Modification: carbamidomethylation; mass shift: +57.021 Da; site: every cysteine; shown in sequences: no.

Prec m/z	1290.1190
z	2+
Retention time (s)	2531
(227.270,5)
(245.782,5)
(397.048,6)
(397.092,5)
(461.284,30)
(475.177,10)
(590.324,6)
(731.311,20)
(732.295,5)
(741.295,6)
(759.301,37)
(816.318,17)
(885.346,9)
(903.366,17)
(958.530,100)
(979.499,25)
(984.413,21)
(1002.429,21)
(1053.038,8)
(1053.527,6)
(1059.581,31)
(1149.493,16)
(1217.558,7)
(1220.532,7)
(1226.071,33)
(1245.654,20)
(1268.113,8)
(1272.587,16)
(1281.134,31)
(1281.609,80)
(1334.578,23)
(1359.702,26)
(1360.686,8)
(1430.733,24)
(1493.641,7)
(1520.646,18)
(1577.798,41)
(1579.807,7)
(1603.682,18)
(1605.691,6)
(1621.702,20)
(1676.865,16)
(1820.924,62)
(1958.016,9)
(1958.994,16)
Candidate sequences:
1. SGSNEFHGSVFANWTPGTLEGTRK 99%
Elemental formula: C113H167N33O37 | Calculated monoisotopic mass: 2578.2201 Da | Explained intensity: 81% | Cleavages seen: 13 of 23 | Order taken from the database: S1-E5, P16-L19, G21-K24
Ions assigned:
461.284: y4
590.324: y5
958.530: y9
1059.581: y10
1245.654: y11
1359.702: y12
1430.733: y13
1577.798: y14
1676.865: y15
1820.924: y17
1958.016: y18
979.499: y18²⁺
1053.038: y19²⁺
475.177: b5
759.301: b7
816.318: b8
903.366: b9
1002.429: b10
1149.493: b11
1220.532: b12
1334.578: b13
1520.646: b14
1621.702: b15
741.295: b7-H2O
885.346: b9-H2O
984.413: b10-H2O
1603.682: b15-H2O
731.311: a7
1281.609: parent-NH3²⁺

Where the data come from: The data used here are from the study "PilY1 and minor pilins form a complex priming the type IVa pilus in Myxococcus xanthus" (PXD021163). Taxonomy: Myxococcus xanthus DK 1622. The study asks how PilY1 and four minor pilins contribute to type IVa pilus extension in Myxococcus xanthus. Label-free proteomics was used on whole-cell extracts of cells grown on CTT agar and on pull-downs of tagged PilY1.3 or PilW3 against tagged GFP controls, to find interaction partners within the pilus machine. Experimental condition: strain: DK1622 derivative. Proteolysis: trypsin. What were the spectra measured on? Q Exactive.